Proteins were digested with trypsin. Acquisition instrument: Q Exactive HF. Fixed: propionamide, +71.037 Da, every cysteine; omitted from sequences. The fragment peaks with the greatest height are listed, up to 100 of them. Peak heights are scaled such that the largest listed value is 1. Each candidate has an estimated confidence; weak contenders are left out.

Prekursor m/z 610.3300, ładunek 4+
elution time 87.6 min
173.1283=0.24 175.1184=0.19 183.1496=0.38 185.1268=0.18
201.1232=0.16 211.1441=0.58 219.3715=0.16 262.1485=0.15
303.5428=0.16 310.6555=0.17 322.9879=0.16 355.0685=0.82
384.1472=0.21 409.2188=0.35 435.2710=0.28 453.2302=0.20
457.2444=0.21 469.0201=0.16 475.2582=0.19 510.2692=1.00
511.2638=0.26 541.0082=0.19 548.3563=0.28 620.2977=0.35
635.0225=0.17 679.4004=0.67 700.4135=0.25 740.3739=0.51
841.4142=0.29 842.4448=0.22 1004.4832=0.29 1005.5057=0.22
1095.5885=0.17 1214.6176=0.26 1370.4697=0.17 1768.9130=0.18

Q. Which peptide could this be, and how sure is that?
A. LLHAIMPSTFIPLYTMVTFSR
Match probability: 99%

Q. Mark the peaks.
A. 173.1283 internal VT-CO, 175.1184 y1, 183.1496 internal IP-CO, 185.1268 internal AI, 201.1232 internal VT, 211.1441 internal IP, 262.1485 y2, 409.2188 y3, 435.2710 b4, 453.2302 internal HAIM, 510.2692 y4, 548.3563 b5, 679.4004 b6, 740.3739 y6, 841.4142 y7, 1004.4832 y8, 1214.6176 y10

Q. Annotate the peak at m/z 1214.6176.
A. m/z 1214.6176 is due to y10, that is, the last 10 residues (PLYTMVTFSR), charge 1+.